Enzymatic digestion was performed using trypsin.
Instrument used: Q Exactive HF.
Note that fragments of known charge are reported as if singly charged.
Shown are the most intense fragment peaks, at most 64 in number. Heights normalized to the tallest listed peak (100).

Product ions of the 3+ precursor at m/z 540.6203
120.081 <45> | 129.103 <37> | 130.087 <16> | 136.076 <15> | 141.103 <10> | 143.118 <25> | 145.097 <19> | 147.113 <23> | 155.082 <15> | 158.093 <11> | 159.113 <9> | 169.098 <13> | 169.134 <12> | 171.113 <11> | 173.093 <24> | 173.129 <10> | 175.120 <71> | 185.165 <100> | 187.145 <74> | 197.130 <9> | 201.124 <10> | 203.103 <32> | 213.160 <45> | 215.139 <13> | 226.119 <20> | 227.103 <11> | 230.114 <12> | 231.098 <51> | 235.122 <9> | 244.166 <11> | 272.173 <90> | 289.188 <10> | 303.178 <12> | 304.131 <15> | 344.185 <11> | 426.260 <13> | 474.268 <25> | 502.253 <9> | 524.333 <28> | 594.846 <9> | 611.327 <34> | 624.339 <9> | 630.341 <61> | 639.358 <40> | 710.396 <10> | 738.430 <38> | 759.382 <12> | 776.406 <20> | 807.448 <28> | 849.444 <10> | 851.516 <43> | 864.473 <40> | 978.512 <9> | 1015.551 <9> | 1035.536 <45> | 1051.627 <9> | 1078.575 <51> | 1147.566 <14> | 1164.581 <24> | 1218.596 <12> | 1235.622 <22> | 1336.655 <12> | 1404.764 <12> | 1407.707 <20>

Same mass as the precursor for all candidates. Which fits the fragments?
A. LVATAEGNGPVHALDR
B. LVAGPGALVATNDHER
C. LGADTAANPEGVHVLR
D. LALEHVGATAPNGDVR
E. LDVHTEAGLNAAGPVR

(A)

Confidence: 0.99
Peak annotations: 158.093 is y1-NH3, 175.120 is y1, 185.165 is a2, 213.160 is b2, 474.268 is y4, 611.327 is y5, 624.339 is b7-H2O, 710.396 is y6, 807.448 is y7, 864.473 is y8, 978.512 is y9, 1035.536 is y10, 1164.581 is y11, 1218.596 is y12-NH3, 1235.622 is y12, 1336.655 is y13, 1407.707 is y14